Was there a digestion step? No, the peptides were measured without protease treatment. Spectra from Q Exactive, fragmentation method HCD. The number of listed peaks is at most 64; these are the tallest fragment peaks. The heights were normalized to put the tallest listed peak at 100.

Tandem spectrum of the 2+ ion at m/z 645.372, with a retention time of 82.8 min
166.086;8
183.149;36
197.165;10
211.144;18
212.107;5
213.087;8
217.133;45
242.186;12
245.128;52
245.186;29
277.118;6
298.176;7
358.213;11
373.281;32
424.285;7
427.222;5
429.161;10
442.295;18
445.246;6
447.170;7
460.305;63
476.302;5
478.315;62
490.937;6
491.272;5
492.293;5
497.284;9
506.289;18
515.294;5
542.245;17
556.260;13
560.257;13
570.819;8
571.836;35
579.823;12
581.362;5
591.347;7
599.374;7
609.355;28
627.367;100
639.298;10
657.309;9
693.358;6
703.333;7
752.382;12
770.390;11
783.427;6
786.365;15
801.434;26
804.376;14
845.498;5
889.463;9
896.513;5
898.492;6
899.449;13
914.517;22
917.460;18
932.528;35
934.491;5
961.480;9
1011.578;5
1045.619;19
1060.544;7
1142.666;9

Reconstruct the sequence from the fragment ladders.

The precursor sits at m/z 645.372 with charge 2+, so the neutral mass is 1288.729 Da.

The y-ion series, read from the C-terminus, with a start of 19.018 (water plus a proton):
y2 245.186: +226.168 = perhaps L/I + L/I
y3 373.281: +128.095 = K
y ion 845.498: +472.217 = a stretch of undetermined residues
y ion 932.528: +87.030 = S
y ion 1045.619: +113.091 = L/I
y ion 1142.666: +97.047 = P
Subtracting the last y ion from MH+: 147.07 = F

b ladder as read from the N-terminus, with a proton (1.007) as the base:
b2 245.128: +244.121 = perhaps F + P, or L/I + M (order unknown)
b3 358.213: +113.085 = L/I
b4 445.246: +87.033 = S
b6 703.333: +258.087 = perhaps E + E
b7 804.376: +101.043 = T
b8 917.460: +113.084 = L/I
MH+ minus water minus the last b ion: 354.27 = a stretch of undetermined residues

Result: FPLS<258.087>TLK<226.168>, incomplete where a mass is shown. Each L may be isoleucine.

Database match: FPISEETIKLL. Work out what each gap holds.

- EE: calculated 258.085, observed 258.087
- LL: calculated 226.168, observed 226.168
The whole peptide comes to 1288.728 Da, against 1288.729 measured.

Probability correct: 0.99
Explained peaks: y2 at 245.186, y3 at 373.281, y7 at 845.498, y8 at 932.528, y9 at 1045.619, y10 at 1142.666, y10 2+ at 571.836, b2 at 245.128, b3 at 358.213, b4 at 445.246, b6 at 703.333, b7 at 804.376, b8 at 917.460, b10 2+ at 579.823, y8-H2O at 914.517, b7-H2O at 786.365, b8-H2O at 899.449, b10-H2O 2+ at 570.819, a2 at 217.133, a8 at 889.463, PIS internal at 298.176, PISE internal at 427.222, SEET internal at 447.170, PISEE internal at 556.260, PISEET internal at 657.309